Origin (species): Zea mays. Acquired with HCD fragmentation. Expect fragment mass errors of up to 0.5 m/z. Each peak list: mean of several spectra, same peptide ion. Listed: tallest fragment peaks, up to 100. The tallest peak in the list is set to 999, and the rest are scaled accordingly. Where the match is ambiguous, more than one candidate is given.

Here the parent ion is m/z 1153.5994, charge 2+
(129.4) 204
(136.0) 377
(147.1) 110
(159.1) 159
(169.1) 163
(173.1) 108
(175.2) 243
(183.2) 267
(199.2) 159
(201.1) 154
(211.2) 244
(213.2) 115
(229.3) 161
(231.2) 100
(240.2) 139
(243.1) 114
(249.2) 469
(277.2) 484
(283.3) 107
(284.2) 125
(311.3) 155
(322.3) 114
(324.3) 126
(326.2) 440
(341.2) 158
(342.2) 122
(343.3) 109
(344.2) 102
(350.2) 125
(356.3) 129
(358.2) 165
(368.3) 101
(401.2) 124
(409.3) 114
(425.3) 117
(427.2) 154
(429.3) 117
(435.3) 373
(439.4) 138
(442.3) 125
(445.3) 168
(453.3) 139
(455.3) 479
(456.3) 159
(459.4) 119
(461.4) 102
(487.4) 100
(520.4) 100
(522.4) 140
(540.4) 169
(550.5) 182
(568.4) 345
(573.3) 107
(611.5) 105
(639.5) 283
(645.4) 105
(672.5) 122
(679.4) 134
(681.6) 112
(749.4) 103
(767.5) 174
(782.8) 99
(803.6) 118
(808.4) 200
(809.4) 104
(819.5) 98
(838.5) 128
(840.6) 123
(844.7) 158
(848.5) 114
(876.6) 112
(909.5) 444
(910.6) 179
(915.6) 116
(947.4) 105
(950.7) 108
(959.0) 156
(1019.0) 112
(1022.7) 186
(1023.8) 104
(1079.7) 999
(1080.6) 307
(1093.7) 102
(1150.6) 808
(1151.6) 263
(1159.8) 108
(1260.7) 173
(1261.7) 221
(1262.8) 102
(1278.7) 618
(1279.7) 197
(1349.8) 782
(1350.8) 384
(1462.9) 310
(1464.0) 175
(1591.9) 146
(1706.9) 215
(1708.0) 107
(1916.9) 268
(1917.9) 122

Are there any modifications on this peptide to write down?
None.

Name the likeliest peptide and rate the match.
#1 IYLPLDELAQAGLTEEDIFR - secure, 99%

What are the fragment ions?
136.0: imm. Y, 175.2: y1, 249.2: a2, 277.2: b2, 322.3: y2, 435.3: y3, 459.4: a4, 487.4: b4, 550.5: y4, 679.4: y5, 808.4: y6, 809.4: y6 M+1, 909.5: y7, 910.6: y7 M+1, 1022.7: y8, 1023.8: y8 M+1, 1079.7: y9, 1080.6: y9 M+1, 1150.6: y10, 1151.6: y10 M+1, 1260.7: y11-H2O, 1261.7: y11-NH3, 1262.8: y11-NH3 M+1, 1278.7: y11, 1279.7: y11 M+1, 1349.8: y12, 1350.8: y12 M+1, 1462.9: y13, 1464.0: y13 M+1, 1591.9: y14, 1706.9: y15, 1708.0: y15 M+1